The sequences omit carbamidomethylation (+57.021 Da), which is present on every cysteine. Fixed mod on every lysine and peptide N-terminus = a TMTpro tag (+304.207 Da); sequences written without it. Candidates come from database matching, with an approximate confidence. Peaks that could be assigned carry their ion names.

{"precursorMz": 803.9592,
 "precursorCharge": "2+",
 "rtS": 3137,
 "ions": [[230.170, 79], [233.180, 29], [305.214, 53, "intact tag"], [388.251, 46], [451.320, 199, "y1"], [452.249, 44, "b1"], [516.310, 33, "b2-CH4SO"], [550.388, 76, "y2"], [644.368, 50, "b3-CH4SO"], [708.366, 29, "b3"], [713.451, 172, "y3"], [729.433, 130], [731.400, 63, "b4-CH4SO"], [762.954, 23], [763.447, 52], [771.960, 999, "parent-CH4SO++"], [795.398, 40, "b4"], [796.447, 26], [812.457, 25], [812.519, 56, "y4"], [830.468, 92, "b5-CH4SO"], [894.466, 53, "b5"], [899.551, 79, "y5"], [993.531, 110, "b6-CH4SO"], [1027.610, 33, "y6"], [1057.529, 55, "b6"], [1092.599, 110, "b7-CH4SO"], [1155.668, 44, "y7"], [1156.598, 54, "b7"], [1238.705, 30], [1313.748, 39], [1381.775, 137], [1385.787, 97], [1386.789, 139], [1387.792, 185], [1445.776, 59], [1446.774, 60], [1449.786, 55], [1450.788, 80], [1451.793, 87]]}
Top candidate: M(+15.99)QQSVYVK
Confidence: 99%
Runners-up: -
Modified residues: oxidation on M1
Calculated monoisotopic mass: 1605.9046 Da
Error: -0.4 ppm
Share of listed intensity explained: 64%
Cleavages seen: 7 of 7

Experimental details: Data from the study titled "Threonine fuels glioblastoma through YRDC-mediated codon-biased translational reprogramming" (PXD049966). The sample is from Homo sapiens. The study asks how threonine and the tRNA t6A-modifying enzyme YRDC support elevated translation in glioblastoma stem cells. Proteomes of patient-derived glioblastoma stem cells grown in control or threonine-altered medium were compared using multiplexed TMTpro labelling. Proteins were proteolysed with trypsin. For these measurements the instrument was Orbitrap Fusion Lumos and fragmentation was done by HCD.